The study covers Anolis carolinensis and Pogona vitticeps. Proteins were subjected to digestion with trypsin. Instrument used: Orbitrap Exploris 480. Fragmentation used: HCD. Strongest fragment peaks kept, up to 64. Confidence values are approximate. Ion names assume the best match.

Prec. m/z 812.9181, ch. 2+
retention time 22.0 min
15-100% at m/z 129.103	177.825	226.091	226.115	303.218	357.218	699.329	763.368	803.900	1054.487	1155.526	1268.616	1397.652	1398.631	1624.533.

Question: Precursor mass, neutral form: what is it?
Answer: The expression (m/z − 1.00728) × 2 evaluates to 1623.822 Da.

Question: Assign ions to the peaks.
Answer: y2 303.218, y6 763.368, y8 1054.487, y9 1155.526, y10 1268.616, y11 1397.652, y11^2 699.329, b3 357.218, y1-H2O 129.103, prec-H2O^2 803.900

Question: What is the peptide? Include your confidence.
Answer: VKELTYQSEEDRK [high, 99%]

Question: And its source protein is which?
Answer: Myosin heavy chain 4 (LOC107982410, L7N035, Anolis carolinensis), residues 1848 to 1860; it is shared, with other genes numbering 3.

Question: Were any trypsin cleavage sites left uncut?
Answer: 2 in total, after K2 and R12.

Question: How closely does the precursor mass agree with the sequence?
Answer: Using the theoretical m/z of 812.9125, one obtains an error of +6.9 ppm.

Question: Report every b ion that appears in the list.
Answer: b3.